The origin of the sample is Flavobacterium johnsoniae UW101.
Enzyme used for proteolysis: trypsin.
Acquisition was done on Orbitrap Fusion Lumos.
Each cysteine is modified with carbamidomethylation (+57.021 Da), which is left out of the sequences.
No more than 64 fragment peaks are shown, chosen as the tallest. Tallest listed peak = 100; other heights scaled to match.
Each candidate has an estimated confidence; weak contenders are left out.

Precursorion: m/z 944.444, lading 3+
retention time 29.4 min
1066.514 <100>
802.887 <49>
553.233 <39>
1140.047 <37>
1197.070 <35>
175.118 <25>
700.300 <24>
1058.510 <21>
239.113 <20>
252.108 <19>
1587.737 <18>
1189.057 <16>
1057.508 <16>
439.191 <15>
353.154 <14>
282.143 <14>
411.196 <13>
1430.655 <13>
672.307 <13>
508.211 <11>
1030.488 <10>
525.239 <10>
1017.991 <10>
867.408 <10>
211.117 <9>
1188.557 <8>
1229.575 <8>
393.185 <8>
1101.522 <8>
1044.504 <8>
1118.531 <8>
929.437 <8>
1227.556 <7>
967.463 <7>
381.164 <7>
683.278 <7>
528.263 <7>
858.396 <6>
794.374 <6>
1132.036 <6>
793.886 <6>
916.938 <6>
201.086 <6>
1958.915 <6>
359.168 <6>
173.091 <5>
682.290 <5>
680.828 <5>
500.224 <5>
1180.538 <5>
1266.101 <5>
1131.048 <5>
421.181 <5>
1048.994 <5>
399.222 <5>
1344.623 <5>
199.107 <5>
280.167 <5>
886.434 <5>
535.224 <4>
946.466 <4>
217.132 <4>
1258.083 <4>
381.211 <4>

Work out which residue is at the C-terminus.
Arginine, symbol R.

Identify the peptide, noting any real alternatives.
AETHNFPTTVEPFNGAATGSGGEIRDR, 0.99

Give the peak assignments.
a2: 173.091
y1: 175.118
PT internal: 199.107
b2: 201.086
TH-CO internal: 211.117
TH internal: 239.113
HN internal: 252.108
y4++: 280.167
THN internal: 353.154
NFP internal: 359.168
PTTV internal: 399.222
a4: 411.196
b4-H2O: 421.181
b4: 439.191
b9++: 500.224
a5: 525.239
PTTVE internal: 528.263
b5-H2O: 535.224
b5: 553.233
y14-NH3++: 672.307
y14++: 680.828
b6-H2O: 682.290
b6-NH3: 683.278
b6: 700.300
y16-H2O++: 793.886
y16-NH3++: 794.374
y16++: 802.887
y17-H2O++: 858.396
y17++: 867.408
y18++: 916.938
y9-NH3: 929.437
y9: 946.466
y19++: 967.463
y20++: 1017.991
y10-NH3: 1030.488
y21-H2O++: 1057.508
y21++: 1066.514
y11-NH3: 1101.522
y22-H2O++: 1131.048
y22++: 1140.047
y23-NH3++: 1188.557
y23-NH3++ isotope: 1189.057
y23++: 1197.070
b11: 1227.556
y13-NH3: 1229.575
y16-NH3: 1587.737

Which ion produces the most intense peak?
The signal at m/z 1066.514 corresponds to y21++, namely the last 21 residues (PTTVEPFNGAATGSGGEIRDR), charge 2+.

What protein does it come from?
Phosphoribosylformylglycinamidine synthase (purL, A5FAQ1), residues 246 to 272.

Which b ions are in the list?
b2, b4, b5, b6, b9 and b11.